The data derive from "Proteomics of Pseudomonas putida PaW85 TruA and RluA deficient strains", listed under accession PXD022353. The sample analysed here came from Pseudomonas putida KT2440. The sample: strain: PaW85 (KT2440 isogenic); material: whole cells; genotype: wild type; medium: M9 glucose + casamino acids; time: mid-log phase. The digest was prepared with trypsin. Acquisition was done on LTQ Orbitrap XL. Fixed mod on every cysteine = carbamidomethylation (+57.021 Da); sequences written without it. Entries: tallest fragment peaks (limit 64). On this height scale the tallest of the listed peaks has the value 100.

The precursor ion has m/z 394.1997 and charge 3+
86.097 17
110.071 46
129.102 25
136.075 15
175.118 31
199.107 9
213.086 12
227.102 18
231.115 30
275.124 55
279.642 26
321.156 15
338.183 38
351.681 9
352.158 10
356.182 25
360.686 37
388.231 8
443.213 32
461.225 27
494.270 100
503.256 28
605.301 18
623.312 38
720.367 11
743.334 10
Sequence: HHVSPEGVYR
Conf.: 99%
Modified residues: none | Formula: C52H77N17O15 | Theoretical neutral mass: 1179.5785 Da | Bond coverage: 6 of 9 | Protein: Large ribosomal subunit protein bL32 (rpmF, Q88LL9) | Measured neutral mass: 1179.577 Da
Peak labels:
  110.071 immonium H
  136.075 immonium Y
  175.118 y1
  199.107 int. PE-CO
  227.102 int. PE
  231.115 b4++
  275.124 b2
  279.642 b5++
  321.156 y2-NH3
  338.183 y2
  351.681 y6-H2O++
  356.182 b3-H2O
  360.686 y6++
  443.213 b4-H2O
  461.225 b4
  494.270 y4
  605.301 y5-H2O
  623.312 y5
  720.367 y6